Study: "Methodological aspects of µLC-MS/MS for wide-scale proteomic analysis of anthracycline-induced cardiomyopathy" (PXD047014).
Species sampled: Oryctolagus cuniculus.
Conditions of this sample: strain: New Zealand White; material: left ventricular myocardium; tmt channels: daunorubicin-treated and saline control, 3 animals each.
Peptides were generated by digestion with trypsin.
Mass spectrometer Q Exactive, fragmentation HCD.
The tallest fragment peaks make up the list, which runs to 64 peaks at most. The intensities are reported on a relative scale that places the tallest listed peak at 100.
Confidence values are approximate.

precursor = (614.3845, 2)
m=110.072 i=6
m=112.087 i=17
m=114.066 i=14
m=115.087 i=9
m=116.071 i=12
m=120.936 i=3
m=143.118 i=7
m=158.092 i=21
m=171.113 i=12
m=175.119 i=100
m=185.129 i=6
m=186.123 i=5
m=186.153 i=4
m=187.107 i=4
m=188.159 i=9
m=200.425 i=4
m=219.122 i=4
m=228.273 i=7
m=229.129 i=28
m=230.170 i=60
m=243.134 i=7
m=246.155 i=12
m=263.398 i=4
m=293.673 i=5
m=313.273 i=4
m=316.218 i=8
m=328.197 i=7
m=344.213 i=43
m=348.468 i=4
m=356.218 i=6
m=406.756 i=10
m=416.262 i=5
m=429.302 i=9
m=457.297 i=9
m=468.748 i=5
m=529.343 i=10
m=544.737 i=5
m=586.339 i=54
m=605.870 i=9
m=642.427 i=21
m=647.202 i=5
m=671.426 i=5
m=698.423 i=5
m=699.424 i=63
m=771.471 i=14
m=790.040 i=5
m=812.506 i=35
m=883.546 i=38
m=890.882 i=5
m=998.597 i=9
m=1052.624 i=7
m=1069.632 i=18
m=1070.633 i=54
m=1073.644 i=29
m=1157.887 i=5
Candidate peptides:
#1 (+229.16)-NLELLAVAR - very strong
Modified residues: a TMT 6/10/11-plex tag on the N-terminus | Elemental formula: C52[13C]4H99N14[15N]O15 | Calculated mass: 1226.7550 Da | Precursor error: -0.4 ppm | Explained intensity: 70% | Backbone bonds with an ion: 8 of 8 | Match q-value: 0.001 | Source protein: Large ribosomal subunit protein uL18m (MRPL18, A0A5F9DPS5) | Protein positions: 107-115 | Species: Oryctolagus cuniculus | Residues the ladder does not order: none
Labelled peaks: imm. R-NH3 112.087, int. AV-CO 143.118, y1-NH3 158.092, int. AV 171.113, y1 175.119, int. LA 185.129, y2-NH3 229.129, whole tag 230.170, int. LE 243.134, y2 246.155, a1 316.218, y3-NH3 328.197, b1 344.213, int. LEL 356.218, y4 416.262, a2 429.302, b2 457.297, y5 529.343, b3 586.339, parent-NH3(2+) 605.870, y6 642.427, a4 671.426, b4 699.424, y7 771.471, b5 812.506, b6 883.546